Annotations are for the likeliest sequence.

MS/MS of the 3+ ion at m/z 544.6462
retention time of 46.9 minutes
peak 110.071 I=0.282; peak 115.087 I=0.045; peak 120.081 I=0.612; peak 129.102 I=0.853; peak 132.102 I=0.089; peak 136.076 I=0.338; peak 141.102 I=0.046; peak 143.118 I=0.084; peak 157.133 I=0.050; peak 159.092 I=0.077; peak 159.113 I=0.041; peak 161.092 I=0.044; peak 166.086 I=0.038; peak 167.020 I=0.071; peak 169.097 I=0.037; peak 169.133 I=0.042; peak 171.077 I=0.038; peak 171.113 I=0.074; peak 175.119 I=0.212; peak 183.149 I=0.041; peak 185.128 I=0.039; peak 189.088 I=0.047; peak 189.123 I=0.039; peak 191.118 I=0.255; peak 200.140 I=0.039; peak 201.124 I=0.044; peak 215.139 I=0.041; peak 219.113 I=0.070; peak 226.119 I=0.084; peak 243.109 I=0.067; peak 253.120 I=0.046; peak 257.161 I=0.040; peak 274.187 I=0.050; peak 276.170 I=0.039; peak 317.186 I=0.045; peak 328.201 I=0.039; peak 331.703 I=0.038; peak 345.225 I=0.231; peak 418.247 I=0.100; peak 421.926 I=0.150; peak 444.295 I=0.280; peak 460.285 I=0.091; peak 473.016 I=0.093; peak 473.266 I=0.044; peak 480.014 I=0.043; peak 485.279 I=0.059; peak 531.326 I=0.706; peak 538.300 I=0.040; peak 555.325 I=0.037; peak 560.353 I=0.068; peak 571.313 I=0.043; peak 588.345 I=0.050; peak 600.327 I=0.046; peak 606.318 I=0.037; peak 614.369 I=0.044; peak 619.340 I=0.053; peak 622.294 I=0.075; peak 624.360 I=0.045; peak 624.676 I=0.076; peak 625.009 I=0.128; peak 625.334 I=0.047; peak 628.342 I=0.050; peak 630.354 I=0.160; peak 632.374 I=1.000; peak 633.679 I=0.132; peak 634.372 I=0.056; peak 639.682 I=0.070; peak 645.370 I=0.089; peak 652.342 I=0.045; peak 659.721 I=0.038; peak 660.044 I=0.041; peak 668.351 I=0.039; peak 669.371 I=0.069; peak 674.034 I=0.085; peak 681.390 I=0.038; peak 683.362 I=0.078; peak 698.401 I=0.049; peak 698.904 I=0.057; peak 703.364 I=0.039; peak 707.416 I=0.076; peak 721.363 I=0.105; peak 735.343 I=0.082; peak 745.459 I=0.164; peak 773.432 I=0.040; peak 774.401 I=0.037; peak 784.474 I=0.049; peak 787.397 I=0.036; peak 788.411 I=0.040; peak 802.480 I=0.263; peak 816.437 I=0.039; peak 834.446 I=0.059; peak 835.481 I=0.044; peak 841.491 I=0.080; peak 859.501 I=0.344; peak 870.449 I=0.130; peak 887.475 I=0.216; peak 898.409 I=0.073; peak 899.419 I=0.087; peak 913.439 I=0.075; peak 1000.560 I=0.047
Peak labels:
y1+ +R: 175.119
y2+ +V: 274.187
y3+ +A: 345.225
y4+ +V: 444.295
y6+ +TS: 632.374
y7+ +L: 745.459
y8+ +G: 802.480
y9+ +G: 859.501
y14++: 707.416
b2+ +AF: 219.113
b4+ +KA: 418.247
b5+ +I: 531.326
b6+ +N: 645.370
b7+ +Q: 773.432
b9+ +GG: 887.475
b10+ +L: 1000.560
y2-NH3+: 257.161
y3-NH3+: 328.201
y6-H2O+: 614.369
y8-H2O+: 784.474
y9-H2O+: 841.491
y10-H2O++: 485.279
y14-H2O++: 698.401
y14-NH3++: 698.904
b6-NH3+: 628.342
b9-NH3+: 870.449
a2+: 191.118
internal GL-CO: 143.118
internal AI-CO: 157.133
internal TS-CO: 161.092
internal TS-H2O: 171.077
internal GL: 171.113
internal AI: 185.128
internal TS: 189.088
internal KA: 200.140
internal LT: 215.139
internal NQ: 243.109
internal FK: 276.170
imm. F: 120.081
Best match: AFKAINQGGLTSVAVR
ID confidence: 0.99
Monoisotopic mass: 1630.9155 Da
Backbone bonds with an ion: 12 of 15
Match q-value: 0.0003
Order not fixed by the main ion series: A1-F2, K3-A4, T11-S12

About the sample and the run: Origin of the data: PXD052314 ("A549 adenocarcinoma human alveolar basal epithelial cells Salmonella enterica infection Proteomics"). Organisms in this study: Escherichia coli and Homo sapiens. Conditions of this sample: strain: A549; material: cells. Undigested sample; no protease applied. Instrument: Orbitrap Exploris 480, HCD.